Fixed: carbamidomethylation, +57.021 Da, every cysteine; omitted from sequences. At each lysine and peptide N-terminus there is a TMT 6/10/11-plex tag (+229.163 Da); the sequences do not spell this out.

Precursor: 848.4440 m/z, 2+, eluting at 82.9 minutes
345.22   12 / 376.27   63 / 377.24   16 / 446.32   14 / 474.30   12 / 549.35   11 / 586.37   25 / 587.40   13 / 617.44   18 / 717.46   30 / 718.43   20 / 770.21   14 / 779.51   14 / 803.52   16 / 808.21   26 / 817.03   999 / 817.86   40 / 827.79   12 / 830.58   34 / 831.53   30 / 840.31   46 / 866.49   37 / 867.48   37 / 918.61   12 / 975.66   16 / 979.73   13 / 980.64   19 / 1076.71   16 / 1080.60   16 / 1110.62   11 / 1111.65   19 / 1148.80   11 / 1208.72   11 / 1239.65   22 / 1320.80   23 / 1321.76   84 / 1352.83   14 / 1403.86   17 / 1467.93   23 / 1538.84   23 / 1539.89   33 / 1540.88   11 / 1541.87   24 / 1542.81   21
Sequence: DIQMISCGADK (confidence 0.90)
Modified residues: only the fixed ones
Elemental formula: C65[13C]8H124N16[15N]2O23S2
Matched intensity: 13%
Bond coverage: 5 of 10
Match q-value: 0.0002
Neutral mass: 1694.873 Da
Assigned peaks:
345.22  b1
376.27  y1
377.24  y1 iso1
586.37  b3
587.40  b3 iso1
717.46  b4
830.58  b5
866.49  y6
1320.80  b10

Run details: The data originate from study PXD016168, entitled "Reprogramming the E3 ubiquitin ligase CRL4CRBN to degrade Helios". Organism of origin: Homo sapiens. Sample details: run type: fraction series; strain: Jurkat; material: cells; health: T-cell acute lymphoblastic leukemia cell line; time: 4 hours; tmt channels: vehicle (DMSO) x3, ALV1 1 µM, ALV2 1 µM; fraction: 18. The peptides result from digestion with trypsin. For these measurements the instrument was Orbitrap Fusion Lumos and fragmentation was done by CID. Fragment masses are of low resolution, good to about 0.5 m/z.